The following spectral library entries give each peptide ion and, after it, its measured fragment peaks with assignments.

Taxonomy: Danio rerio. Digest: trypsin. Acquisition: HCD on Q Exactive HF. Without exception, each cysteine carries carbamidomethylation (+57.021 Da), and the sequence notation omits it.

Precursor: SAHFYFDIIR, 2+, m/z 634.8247
110.0719 86 imm(H)
120.0816 29 imm(F)
129.0671 4
129.1027 24
130.0653 6
130.0865 6
131.0821 7 a2
136.0761 23 imm(Y)
138.0665 11
143.1176 3
147.1132 16
157.1336 6
158.0925 4 y1-NH3
159.0786 5 b2
159.0924 13
169.0974 6
173.1292 6
175.1190 23 y1
183.0566 3
183.1140 5
183.1494 4
185.0926 5
186.1240 22
187.1090 4
200.1400 7
201.1232 9 internal-DI-CO
209.1037 4 internal-AH
212.1027 4
213.0869 4
214.1189 6
229.1180 6 internal-DI
240.1333 4
257.1407 14 internal-HF-CO
278.1249 25 b3-H2O
285.1344 20 internal-HF
296.1359 53 b3
301.4202 5
301.4550 8
342.1300 5
401.2882 22 y3
415.2102 10 a4
418.1996 3
443.2051 13 b4
506.2642 4
524.6229 5
546.7802 4 y8-H2O++
555.7933 46 y8++
561.2883 4
591.8098 4
612.3120 5
617.3049 7
663.3801 21 y5
664.5587 4
710.2898 6
725.9110 5
783.4172 5
826.4488 82 y6
868.3607 6 b7
955.5580 6
973.5175 100 y7
1054.5592 7
1055.5795 5
1110.5682 5 y8
1121.5753 8
Est. probability: 99%

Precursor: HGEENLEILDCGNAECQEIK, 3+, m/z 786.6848
110.0718 22 imm(H)
120.0821 14
124.9531 11
129.1028 30 y1-H2O
130.0870 20 y1-NH3
133.0434 21 imm(C(cam))
136.0764 17
147.1134 47 y1
159.0925 28
171.1491 22
173.1291 19
199.1438 14
201.1231 27
212.8916 92
215.1384 15
301.4493 17
302.1694 14
313.1508 18
333.1923 17
428.6845 11
567.2146 26 b5
593.3137 15
636.3091 51
653.6282 14
677.3287 29 y5
680.2996 28 b6
686.8320 28
722.3735 24
723.3706 52
777.8938 18
778.3760 12
806.3734 30 y6
809.3431 100 b7
877.4045 26 y7
922.4354 86 b8
923.4260 44
923.9436 17
980.4548 18
981.4774 16
991.4677 24 y8
1035.5134 15 b9
1048.4763 35 y9
1150.5254 19 b10
1208.5085 22 y10
1271.6035 25
1323.5286 29 y11
1324.5524 17
1436.5989 16 y12
Est. probability: 99%

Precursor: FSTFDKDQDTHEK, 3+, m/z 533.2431
110.0716 7 imm(H)
120.0814 100 imm(F)
129.1028 46 y1-H2O
130.0863 8 y1-NH3
133.3120 7
133.3244 6
136.0756 6
147.1135 14 y1
158.0917 5
162.0914 7
169.1339 8
175.1195 34
197.1288 4
201.1234 6
207.1129 22 y3++
213.7063 15
215.1029 5
215.1394 5
221.1286 9
226.1188 8
235.1075 11 b2
244.1292 5
258.1451 13 y2-H2O
260.1424 5
269.1253 4
276.1544 7 y2
287.1348 8
288.1388 13
315.1689 5
318.1453 4 b3-H2O
386.2135 6
387.2110 5
403.2332 5
404.2320 9
413.2171 5 y3
427.2361 6
480.7498 8
483.5840 6
497.7552 6
498.2413 7
500.7409 6 y8++
514.2633 12 y4
515.2664 74
516.2621 22
547.2674 4
558.2519 9 y9++
631.7914 14 y10++
651.3008 5
657.3301 7
670.3177 10
682.3177 12 y11++
682.8137 17 y11++ iso1
699.3013 7
708.3141 5
725.8229 17 y12++
734.3698 4
740.3249 4 y6-NH3
764.3842 5
782.4227 7
825.4066 11
853.4615 6
857.4537 9
872.3782 10 y7
1115.4946 7 y9
Est. probability: 99%